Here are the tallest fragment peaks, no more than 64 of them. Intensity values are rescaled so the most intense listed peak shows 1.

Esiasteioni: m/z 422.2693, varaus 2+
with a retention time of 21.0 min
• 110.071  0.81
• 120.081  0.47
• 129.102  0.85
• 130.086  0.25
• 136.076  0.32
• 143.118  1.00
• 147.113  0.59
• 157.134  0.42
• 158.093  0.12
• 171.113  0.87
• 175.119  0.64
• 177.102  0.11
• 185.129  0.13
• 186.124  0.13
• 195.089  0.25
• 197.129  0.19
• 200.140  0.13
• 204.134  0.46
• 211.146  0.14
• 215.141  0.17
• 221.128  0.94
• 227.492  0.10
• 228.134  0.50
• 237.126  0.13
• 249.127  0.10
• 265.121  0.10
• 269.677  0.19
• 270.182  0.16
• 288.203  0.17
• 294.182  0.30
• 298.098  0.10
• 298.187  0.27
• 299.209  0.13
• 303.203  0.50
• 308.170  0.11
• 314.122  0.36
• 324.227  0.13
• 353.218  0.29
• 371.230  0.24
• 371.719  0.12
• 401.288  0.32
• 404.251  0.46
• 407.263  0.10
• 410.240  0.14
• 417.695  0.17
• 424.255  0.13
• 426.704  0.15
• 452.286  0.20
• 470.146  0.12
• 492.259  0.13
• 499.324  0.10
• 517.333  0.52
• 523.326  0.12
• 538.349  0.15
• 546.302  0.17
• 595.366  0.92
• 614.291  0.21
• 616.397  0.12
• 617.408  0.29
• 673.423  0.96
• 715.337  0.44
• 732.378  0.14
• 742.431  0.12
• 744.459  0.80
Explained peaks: 129.102 = y1-H2O+, 130.086 = y1-NH3+, 143.118 = a2+, 147.113 = y1+, 171.113 = b2+, 186.124 = y2-H2O+, 200.140 = a3+, 204.134 = y2+, 228.134 = b3+, 270.182 = int. GVL, 303.203 = y3+, 371.230 = int. GVLT, 404.251 = y4+, 499.324 = y5-H2O+, 517.333 = y5+, 523.326 = b6-H2O+, 616.397 = y6+, 673.423 = y7+, 744.459 = y8+
Putative IDs: {"VAGVLTVGK": "confident, 99%"}
Precursor error: +1.8 ppm; Explained intensity: 44%; Cleavages seen: 8 of 8; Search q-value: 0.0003; Taxon: Bos taurus; Precursor neutral mass: 842.524 Da; Stretches of unproven order: none
Probable second peptide in the scan: TFGHLLR (2+), giving 175.119 = y1+, 288.203 = y2+, 401.288 = y3+, 538.349 = y4+, 595.366 = y5+, 742.431 = y6+

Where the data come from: The biological source of the sample is Bos taurus. Experimental condition: strain: Holstein; material: rumen epithelium. Protease used: trypsin. For these measurements the instrument was Q Exactive HF and fragmentation was done by HCD.